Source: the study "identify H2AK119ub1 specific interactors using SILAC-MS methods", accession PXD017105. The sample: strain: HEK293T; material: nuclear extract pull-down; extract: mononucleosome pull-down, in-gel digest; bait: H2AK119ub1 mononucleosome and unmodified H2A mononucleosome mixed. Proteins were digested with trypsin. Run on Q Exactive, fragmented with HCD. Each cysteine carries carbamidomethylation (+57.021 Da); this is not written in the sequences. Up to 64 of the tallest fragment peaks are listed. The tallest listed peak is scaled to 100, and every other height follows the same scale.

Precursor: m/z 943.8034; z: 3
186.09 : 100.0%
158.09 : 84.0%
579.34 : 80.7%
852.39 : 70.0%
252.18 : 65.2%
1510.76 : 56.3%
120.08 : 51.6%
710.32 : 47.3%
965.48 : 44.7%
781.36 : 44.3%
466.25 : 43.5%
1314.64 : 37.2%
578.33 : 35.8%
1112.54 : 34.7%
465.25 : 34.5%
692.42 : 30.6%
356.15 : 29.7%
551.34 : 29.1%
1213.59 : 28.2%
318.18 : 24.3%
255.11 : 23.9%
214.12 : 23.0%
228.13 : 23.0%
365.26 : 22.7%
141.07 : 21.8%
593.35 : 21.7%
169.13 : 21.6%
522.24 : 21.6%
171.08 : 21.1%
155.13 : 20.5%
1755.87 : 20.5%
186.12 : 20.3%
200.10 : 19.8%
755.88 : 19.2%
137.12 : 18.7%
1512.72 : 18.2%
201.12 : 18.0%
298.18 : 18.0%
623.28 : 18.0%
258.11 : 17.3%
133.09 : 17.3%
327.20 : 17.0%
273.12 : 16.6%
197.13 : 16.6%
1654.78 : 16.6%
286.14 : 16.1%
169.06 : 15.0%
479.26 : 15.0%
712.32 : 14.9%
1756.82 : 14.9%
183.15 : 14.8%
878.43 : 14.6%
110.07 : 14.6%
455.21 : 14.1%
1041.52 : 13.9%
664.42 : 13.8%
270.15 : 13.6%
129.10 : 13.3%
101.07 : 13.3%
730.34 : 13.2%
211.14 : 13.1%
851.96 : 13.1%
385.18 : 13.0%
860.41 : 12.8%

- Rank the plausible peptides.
  NASTSTSVINVTGSPVTTFLAASTHDDK(+8)
Probability: 0.99

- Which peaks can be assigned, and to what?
  155.13 y_1 +K(+8); 270.15 y_2 +D; 385.18 y_3 +D; 522.24 y_4 +H; 623.28 y_5 +T; 710.32 y_6 +S; 781.36 y_7 +A; 852.39 y_8 +A; 965.48 y_9 +L; 1112.54 y_10 +F; 1213.59 y_11 +T; 1314.64 y_12 +T; 1510.76 y_14 +PV; 755.88 y_14++; 1755.87 y_17 +TGS; 878.43 y_17++; 1041.52 y_20++ +INV; 186.09 b_2 +NA; 273.12 b_3 +S; 137.12 y_1-H2O; 169.06 b_2-NH3; 255.11 b_3-H2O; 356.15 b_4-H2O; 730.34 b_8-H2O; 158.09 a_2; 169.13 int. PV-CO; 186.12 int. NV-CO; 197.13 int. PV; 201.12 int. VT; 214.12 int. NV; 228.13 int. IN; 298.18 int. PVT; 327.20 int. VIN; 110.07 H immonium; 120.08 F immonium

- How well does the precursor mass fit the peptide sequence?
  Calculated m/z: 943.8046; error: -1.3 ppm.

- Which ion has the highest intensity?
  The peak at m/z 186.09 is assigned to b_2, which represents the first 2 residues (NA), charge 1+.

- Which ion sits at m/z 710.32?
  For m/z 710.32, the assignment is y_6: the last 6 residues (STHDDK), charge 1+.